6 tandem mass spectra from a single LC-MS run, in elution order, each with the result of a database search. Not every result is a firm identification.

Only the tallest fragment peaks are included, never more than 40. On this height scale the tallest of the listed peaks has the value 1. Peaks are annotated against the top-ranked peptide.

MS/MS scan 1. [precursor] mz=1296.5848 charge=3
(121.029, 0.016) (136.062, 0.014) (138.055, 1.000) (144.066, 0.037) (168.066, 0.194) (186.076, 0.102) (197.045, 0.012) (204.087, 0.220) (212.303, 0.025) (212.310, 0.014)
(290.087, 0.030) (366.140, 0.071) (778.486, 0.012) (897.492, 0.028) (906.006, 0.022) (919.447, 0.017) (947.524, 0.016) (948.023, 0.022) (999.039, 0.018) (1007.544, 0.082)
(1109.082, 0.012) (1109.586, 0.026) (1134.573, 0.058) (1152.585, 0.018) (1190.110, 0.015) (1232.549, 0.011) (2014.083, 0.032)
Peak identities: no ion series assigned
Proposed peptide: unidentified

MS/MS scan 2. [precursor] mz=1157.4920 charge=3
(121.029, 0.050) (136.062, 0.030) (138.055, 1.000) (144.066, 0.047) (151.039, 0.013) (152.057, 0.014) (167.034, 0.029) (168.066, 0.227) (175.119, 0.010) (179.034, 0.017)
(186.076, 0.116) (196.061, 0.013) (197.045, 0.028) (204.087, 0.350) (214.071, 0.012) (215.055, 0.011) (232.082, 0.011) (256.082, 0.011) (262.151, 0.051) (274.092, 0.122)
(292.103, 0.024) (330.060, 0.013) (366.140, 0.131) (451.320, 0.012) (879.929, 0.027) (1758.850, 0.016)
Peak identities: no ion series assigned
Proposed peptide: no reliable match

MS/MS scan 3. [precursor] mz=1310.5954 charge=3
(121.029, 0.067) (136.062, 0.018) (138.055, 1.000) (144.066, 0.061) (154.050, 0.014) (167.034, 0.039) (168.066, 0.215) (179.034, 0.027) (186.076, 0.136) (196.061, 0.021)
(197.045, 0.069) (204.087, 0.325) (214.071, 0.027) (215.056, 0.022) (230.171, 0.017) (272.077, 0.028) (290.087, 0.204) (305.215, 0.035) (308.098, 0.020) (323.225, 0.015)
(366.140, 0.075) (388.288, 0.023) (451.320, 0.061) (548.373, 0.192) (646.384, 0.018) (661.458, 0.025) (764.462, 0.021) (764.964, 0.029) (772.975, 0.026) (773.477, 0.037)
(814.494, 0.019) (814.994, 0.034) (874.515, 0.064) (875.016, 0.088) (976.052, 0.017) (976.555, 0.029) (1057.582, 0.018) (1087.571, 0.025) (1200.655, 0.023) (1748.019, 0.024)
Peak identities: 451.320 y(1) | 548.373 y(2) | 661.458 y(3) | 646.384 b(3) | 138.055 ox HexNAc fragment | 144.066 ox HexNAc fragment | 168.066 ox HexNAc-2H2O | 186.076 ox HexNAc-H2O | 204.087 ox HexNAc | 366.140 ox HexHexNAc | 772.975 Y0^2 | 874.515 Y1^2 | 976.052 Y2^2 | 1748.019 Y1 | 305.215 tag ion | 773.477 Y0^2 13C | 875.016 Y1^2 13C | 976.555 Y2^2 13C
Proposed peptide: [+304.2071]-NNLTHLPK[+304.2071], glycosylated (about 2385 Da of glycan, composition uncertain), 90%

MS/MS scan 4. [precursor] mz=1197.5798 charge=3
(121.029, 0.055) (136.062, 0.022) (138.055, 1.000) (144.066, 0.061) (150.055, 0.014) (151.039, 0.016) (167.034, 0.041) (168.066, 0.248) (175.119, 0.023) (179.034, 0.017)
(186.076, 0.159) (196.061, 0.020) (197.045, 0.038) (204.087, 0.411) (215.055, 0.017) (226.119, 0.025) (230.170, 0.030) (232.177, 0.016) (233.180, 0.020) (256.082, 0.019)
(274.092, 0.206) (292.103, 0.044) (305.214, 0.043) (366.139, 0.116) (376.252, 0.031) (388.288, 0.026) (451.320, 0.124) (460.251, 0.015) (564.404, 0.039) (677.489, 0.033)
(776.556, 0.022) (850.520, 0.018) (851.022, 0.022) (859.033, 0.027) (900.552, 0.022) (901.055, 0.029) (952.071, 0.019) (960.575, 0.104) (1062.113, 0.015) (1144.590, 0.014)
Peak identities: 451.320 y(1) | 564.404 y(2) | 677.489 y(3) | 776.556 y(4) | 376.252 b(1) | 138.055 ox HexNAc fragment | 144.066 ox HexNAc fragment | 168.066 ox HexNAc-2H2O | 186.076 ox HexNAc-H2O | 204.087 ox HexNAc | 274.092 ox NeuAc-H2O | 292.103 ox NeuAc | 366.139 ox HexHexNAc | 859.033 Y0^2 | 960.575 Y1^2 | 1062.113 Y2^2 | 305.214 tag ion
Proposed peptide: [+304.2071]-AN[+1872.6505]HSGAVVLLK[+304.2071] isolated at M+1, 90%
Modifications: a TMTpro tag on the N-terminus, an N-glycan of composition HexNAc3Hex6NeuAc1 on N2 and a TMTpro tag on K11 | Theoretical neutral mass: 3588.7048 Da

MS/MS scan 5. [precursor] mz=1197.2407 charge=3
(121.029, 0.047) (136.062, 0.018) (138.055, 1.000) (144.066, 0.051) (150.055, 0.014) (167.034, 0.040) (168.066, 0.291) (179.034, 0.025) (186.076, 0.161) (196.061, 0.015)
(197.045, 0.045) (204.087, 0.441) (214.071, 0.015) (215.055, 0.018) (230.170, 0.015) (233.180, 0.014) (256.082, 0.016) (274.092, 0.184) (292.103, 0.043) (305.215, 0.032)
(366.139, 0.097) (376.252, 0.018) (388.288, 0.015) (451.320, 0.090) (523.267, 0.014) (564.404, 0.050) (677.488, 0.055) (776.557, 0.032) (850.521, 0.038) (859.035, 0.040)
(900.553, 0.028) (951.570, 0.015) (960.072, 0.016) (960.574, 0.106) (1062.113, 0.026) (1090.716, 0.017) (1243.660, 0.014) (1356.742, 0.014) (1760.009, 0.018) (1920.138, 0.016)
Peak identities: 451.320 y(1) | 564.404 y(2) | 677.488 y(3) | 776.557 y(4) | 1090.716 y(8) | 376.252 b(1) | 138.055 ox HexNAc fragment | 144.066 ox HexNAc fragment | 168.066 ox HexNAc-2H2O | 186.076 ox HexNAc-H2O | 204.087 ox HexNAc | 274.092 ox NeuAc-H2O | 292.103 ox NeuAc | 366.139 ox HexHexNAc | 859.035 Y0^2 | 960.574 Y1^2 | 1062.113 Y2^2 | 1920.138 Y1 | 305.215 tag ion
Proposed peptide: [+304.2071]-AN[+1872.6505]HSGAVVLLK[+304.2071], 90%
Modifications: a TMTpro tag on the N-terminus, an N-glycan of composition HexNAc3Hex6NeuAc1 on N2 and a TMTpro tag on K11 | Theoretical neutral mass: 3588.7048 Da

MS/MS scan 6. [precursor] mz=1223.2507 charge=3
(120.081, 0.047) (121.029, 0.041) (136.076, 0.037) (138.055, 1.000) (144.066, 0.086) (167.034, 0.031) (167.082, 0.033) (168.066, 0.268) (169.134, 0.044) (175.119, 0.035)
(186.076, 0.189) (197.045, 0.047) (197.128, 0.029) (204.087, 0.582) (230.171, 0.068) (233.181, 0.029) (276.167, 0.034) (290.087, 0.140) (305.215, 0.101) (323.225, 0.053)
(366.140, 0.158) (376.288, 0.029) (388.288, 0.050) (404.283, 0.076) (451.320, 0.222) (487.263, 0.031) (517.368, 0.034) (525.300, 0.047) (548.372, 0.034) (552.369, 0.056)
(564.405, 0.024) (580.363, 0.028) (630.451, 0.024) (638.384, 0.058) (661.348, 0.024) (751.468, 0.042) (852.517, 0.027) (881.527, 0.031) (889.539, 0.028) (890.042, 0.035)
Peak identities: no ion series assigned
Proposed peptide: unassigned

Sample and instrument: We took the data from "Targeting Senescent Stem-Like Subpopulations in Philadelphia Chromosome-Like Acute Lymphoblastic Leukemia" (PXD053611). Source species: Mus musculus. The sample: run type: fraction series; material: leukemia cells from xenograft; health: CRLF2-rearranged Ph-like B-cell acute lymphoblastic leukemia; treatment: ruxolitinib in vivo; extract: TiO2 phosphopeptide enrichment; mixed channels: ruxolitinib 0, 3, 7, 28, 56 days in two xenograft models; fraction: 10. Proteins were cut into peptides with trypsin. Acquisition details: instrument Q Exactive HF, fragmentation HCD.